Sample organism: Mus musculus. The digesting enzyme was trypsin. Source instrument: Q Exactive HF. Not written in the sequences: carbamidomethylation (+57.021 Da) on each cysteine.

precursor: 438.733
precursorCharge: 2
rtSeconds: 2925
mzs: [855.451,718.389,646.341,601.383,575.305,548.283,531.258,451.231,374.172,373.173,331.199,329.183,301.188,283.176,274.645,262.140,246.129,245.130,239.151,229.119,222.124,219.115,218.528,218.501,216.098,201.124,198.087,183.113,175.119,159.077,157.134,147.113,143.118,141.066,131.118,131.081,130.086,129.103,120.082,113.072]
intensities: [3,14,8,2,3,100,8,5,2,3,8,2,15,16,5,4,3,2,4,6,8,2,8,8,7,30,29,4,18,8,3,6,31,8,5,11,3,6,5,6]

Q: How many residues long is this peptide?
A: A total of 8 residues.

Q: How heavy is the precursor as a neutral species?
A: That works out to 875.451 Da: (m/z − 1.00728) × 2.

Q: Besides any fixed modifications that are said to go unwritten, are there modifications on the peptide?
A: The answer is no.

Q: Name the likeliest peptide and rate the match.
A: GTGIPFER (0.99)

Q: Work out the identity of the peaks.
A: y1 = 175.119 | y3 = 451.231 | y4 = 548.283 | y4^2+ = 274.645 | y6 = 718.389 | b2 = 159.077 | b3 = 216.098 | b4 = 329.183 | y4-17 = 531.258 | b2-18 = 141.066 | b3-18 = 198.087 | a2 = 131.081 | a4 = 301.188 | internal PF = 245.130 | internal PFE = 374.172 | immonium F = 120.082

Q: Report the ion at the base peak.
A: For m/z 548.283, the assignment is y4: the last 4 residues (PFER), charge 1+.

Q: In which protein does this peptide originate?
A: Galectin (Lgals7, Q9CRB1), residues 76 to 83.

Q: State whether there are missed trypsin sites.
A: No site was missed.

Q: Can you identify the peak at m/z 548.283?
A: Ion: y4. m/z: 548.283. Corresponds to the last 4 residues (PFER), charge 1+.